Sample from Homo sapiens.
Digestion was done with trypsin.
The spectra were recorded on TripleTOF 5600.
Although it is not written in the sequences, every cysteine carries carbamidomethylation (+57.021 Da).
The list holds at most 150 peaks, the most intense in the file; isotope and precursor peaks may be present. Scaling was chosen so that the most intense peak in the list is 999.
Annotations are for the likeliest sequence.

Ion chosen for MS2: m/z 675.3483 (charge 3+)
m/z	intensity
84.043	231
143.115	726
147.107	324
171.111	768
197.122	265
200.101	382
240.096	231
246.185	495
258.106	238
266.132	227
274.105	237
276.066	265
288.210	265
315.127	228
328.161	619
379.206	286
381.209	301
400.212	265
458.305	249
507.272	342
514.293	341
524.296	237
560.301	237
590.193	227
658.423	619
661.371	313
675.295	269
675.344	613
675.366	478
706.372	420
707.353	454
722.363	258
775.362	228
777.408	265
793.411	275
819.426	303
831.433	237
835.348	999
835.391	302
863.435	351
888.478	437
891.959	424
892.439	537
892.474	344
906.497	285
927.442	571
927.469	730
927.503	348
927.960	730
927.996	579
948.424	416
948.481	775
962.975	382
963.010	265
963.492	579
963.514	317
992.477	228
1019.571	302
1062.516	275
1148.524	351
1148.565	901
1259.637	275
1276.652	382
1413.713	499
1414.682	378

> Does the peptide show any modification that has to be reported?
No modifications to list.

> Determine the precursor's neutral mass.
2023.023 Da, found by subtracting 1.00728 from the m/z and multiplying the difference by 3.

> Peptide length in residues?
A total of 19 residues.

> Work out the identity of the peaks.
246.185 [y2 +VK], 560.301 [y5 +NAE], 835.348 [y7 +CD], 1148.565 [y10 +SLL], 707.353 [y12^2 +HQ], 863.435 [y15^2 +AQI], 891.959 [y16^2 +G], 927.469 [y17^2 +A], 962.975 [y18^2 +A], 171.111 [b2 +VA], 963.492 [b10], 675.344 [p^3], 200.101 [int AAG], 328.161 [int AGAQ], 507.272 [int QIHQ], 84.043 [immonium E-H2O]

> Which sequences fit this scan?
1. VAAGAQIHQSLLCDNAEVK (very strong)

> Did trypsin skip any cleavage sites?
Zero missed sites.

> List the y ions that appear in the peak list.
y2, y5, y7, y10, y12, y15, y16, y17 and y18.

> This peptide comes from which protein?
Translation initiation factor eIF2B subunit epsilon (EIF2B5, Q13144), residues 402 to 420.